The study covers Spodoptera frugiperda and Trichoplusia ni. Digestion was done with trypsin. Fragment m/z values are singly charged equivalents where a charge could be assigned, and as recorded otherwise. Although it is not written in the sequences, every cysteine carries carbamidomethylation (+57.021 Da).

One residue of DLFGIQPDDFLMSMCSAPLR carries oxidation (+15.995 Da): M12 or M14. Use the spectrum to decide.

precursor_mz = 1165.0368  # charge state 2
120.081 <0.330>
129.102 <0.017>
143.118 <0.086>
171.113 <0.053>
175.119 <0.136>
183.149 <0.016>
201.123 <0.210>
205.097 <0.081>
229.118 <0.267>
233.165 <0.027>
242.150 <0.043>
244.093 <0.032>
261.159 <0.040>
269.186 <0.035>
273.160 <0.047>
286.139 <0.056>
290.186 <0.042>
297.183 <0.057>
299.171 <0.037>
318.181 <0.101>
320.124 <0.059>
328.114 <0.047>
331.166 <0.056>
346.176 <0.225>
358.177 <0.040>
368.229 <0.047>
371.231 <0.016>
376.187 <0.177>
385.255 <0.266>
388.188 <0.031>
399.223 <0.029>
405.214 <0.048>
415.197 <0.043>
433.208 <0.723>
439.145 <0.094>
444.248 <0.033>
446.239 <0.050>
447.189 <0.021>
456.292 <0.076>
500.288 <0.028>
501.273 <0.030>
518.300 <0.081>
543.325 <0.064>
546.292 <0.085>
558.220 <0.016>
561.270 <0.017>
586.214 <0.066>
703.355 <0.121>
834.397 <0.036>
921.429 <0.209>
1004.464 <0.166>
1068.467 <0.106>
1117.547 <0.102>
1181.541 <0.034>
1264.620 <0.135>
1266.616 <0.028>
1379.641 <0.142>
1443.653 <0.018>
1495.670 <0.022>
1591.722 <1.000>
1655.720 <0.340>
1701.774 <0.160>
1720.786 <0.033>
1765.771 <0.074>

y7 at 834.397, y8 at 921.429 and b13 at 1495.670 can be explained by M12 but not by M14. The site is M12, and the peptide is written DLFGIQPDDFLM(ox)SMCSAPLR.

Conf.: secure
Peak annotations: 1591.722 (y14-CH4SO) | 433.208 (b4) | 1655.720 (y14) | 120.081 (imm F) | 229.118 (b2) | 385.255 (y3) | 201.123 (a2) | 921.429 (y8) | 376.187 (b3) | 1004.464 (y9-CH4SO) | 1379.641 (y12-CH4SO) | 175.119 (y1) | 1264.620 (y11-CH4SO) | 703.355 (y6) | 1068.467 (y9) | 1117.547 (y10-CH4SO) | 318.181 (internal LFG) | 143.118 (internal GI-CO) | 546.292 (b5) | 205.097 (internal FG) | 518.300 (a5) | 456.292 (y4) | 1765.771 (y15-H2O) | 543.325 (y5) | 171.113 (internal GI) | 446.239 (internal FGIQ) | 405.214 (a4) | 328.114 (internal PDD) | 368.229 (y3-NH3) | 415.197 (b4-H2O) | 242.150 (internal IQ) | 261.159 (internal LF) | 358.177 (b3-H2O) | 299.171 (internal GIQ) | 834.397 (y7) | 1181.541 (y10) | 233.165 (internal LF-CO) | 1495.670 (b13) | 1443.653 (y12)